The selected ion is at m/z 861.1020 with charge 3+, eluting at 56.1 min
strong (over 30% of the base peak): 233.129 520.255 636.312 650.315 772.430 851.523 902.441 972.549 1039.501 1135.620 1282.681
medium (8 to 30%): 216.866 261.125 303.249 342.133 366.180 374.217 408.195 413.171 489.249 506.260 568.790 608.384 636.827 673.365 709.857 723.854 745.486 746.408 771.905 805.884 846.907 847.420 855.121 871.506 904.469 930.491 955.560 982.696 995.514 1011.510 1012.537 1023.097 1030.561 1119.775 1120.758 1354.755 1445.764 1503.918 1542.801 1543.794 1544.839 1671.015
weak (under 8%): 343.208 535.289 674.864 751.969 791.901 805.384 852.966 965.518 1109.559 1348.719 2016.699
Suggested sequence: LTAREAMEHPYFYTVVK(+56.03)DQAR (90%)
Elemental formula: C116H177N31O34S
Share of listed intensity explained: 60%
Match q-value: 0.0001
Neutral mass: 2580.284 Da
Residues the ladder does not order: L1-E8, Q19-R21
Ions assigned: 1039.501 (b9), 1282.681 (y10), 1135.620 (y9), 902.441 (b8), 972.549 (y8), 772.430 (y6), 520.255 (b9^2+), 650.315 (b11^2+), 233.129 (int PY-CO), 871.506 (y7), 1543.794 (y12 isotope), 1011.510 (a9), 261.125 (int PY), 673.365 (y5), 1542.801 (y12), 723.854 (b12^2+), 374.217 (y3), 1445.764 (y11), 846.907 (b14-H2O^2+), 408.195 (int PYF), 489.249 (y4), 771.905 (y12^2+), 805.884 (b13^2+ isotope), 568.790 (b10^2+), 805.384 (b13^2+)

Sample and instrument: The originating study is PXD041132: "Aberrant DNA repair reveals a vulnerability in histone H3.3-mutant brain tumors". Species: Homo sapiens. The peptides result from digestion with trypsin. Spectra were acquired by HCD fragmentation; the instrument was Q Exactive HF.